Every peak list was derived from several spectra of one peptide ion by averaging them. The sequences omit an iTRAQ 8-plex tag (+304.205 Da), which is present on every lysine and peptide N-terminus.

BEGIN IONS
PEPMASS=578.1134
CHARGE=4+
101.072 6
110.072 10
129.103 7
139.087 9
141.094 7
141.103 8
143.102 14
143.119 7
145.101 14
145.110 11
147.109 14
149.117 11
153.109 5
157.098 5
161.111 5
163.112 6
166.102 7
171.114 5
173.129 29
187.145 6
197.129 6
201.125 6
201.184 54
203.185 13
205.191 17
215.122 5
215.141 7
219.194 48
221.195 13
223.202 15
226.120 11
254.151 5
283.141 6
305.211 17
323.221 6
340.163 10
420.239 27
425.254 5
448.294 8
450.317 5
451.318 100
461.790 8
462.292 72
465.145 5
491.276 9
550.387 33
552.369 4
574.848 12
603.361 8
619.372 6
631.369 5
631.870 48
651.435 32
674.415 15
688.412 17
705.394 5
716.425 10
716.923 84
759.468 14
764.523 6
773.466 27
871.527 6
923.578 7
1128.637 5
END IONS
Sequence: DAKPQGGIGLLTVK [99%]
Molecular formula: C83[13C]21H181N26[15N]3O28; Theoretical neutral mass: 2308.4246 Da; Backbone bonds with an ion: 12 of 13; Source protein: Bifunctional protein GlmU (glmU, P0ACC7)
Matched peaks:
451.32	y1
716.92	b9^2
462.29	b3^2
631.87	b7^2
550.39	y2
651.44	y3
173.13	internal-TV-CO
420.24	b1
773.47	b10^2
688.41	b8^2
305.21	cleaved tag
574.85	b5^2
226.12	internal-PQ
340.16	internal-PQGG
491.28	b2
603.36	b6^2
215.14	internal-LT
143.12	internal-GI-CO
923.58	b3
283.14	internal-PQG
197.13	internal-LT-H2O
764.52	y4
101.07	immonium Q
201.13	internal-TV
871.53	b12-H2O^2
187.15	internal-LT-CO
171.11	internal-GI

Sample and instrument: Species sampled: Escherichia coli. Fragmentation = HCD.